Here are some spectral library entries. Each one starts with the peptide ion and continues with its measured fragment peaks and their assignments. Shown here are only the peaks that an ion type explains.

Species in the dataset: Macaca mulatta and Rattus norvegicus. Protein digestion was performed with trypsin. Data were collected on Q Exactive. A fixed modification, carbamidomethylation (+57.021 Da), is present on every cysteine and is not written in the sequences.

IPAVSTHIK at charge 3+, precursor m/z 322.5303
86.097 100 = immonium L/I
70.066 70 = immonium P
84.081 34 = immonium K-NH3
129.102 24 = y1-H2O+
72.081 23 = immonium V
585.331 16 = y5+
110.071 15 = immonium H
755.438 10 = y7+
147.112 9 = y1+
684.403 9 = y6+
284.834 8 = y8+++
130.086 7 = y1-NH3+
326.144 5 = internal STH
439.227 4 = internal STHI
397.254 4 = y3+
183.148 3 = a2+
260.196 3 = y2+
498.301 2 = y4+
425.211 2 = internal VSTH
268.164 2 = internal PAV
426.749 2 = y8++
74.060 1 = y1++
308.134 1 = internal STH-H2O
355.195 1 = internal PAVS
342.701 1 = y6++
593.302 1 = internal PAVSTH
Confidence: 99%

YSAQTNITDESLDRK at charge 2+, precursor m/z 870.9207
963.470 100 = y8+
1291.646 73 = y11+
1190.599 60 = y10+
862.419 42 = y7+
747.396 41 = y6+
303.213 38 = y2+
1076.555 36 = y9+
251.102 29 = b2+
136.075 27 = immonium Y
304.128 26 = b3-H2O+
233.091 25 = b2-H2O+
618.355 20 = y5+
200.102 19 = internal AQ
129.102 17 = y1-H2O+
223.107 14 = a2+
1274.617 13 = y11-NH3+
701.840 13 = y12-NH3++
1173.578 12 = y10-NH3+
450.198 10 = b4+
789.390 9 = y14++
1273.637 9 = y11-H2O+
287.134 9 = internal SAQ
1419.697 8 = y12+
746.376 8 = y13++ isotope
646.327 8 = y11++
745.874 8 = y13++
945.466 8 = y8-H2O+
159.076 8 = internal SA
551.245 7 = b5+
147.113 4 = y1+
1402.677 4 = y12-NH3+
230.113 4 = internal QT
761.346 4 = b7-NH3+
648.264 4 = b6-NH3+
701.354 4 = y12-H2O++
1490.736 4 = y13+
710.355 4 = y12++
283.139 4 = internal AQT-H2O
418.240 4 = y3+
212.102 3 = internal QT-H2O
130.086 3 = y1-NH3+
778.377 3 = b7+
322.139 3 = b3+
415.190 3 = internal AQTN
533.231 3 = b5-H2O+
531.323 3 = y4+
131.081 3 = internal SA-CO
845.393 2 = y7-NH3+
946.450 2 = y8-NH3+
861.917 2 = p-H2O++
750.377 2 = a7+
301.148 2 = internal AQT
216.096 2 = internal TN
Confidence: 99%

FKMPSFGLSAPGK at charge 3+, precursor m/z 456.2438
120.081 100 = immonium F
301.186 87 = y3+
129.102 67 = y1-H2O+
459.254 34 = y5+
629.362 21 = y7+
147.112 19 = y1+
130.086 13 = y1-NH3+
204.133 13 = y2+
372.224 12 = y4+
276.169 10 = b2+
407.208 9 = b3+
104.053 9 = immonium M
795.383 7 = b7+
572.337 4 = y6+
283.176 4 = y3-H2O+
186.124 3 = y2-H2O+
Confidence: 99%

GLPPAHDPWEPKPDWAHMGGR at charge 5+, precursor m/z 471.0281
420.199 100 = y4+
518.232 97 = internal PPAHD
513.728 88 = y9++
1026.448 76 = y9+
557.258 56 = y5+
421.180 47 = internal PAHD
289.160 42 = y3+
279.133 36 = y5++
171.112 34 = b2+
814.373 32 = y7+
628.295 30 = y6+
626.302 29 = y11++
407.693 22 = y7++
175.119 12 = y1+
413.180 12 = internal PWE
577.774 11 = y10++
1251.602 10 = y11+
417.870 9 = y11+++
314.651 9 = y6++
929.397 8 = y8+
306.154 7 = internal PAH
Confidence: 99%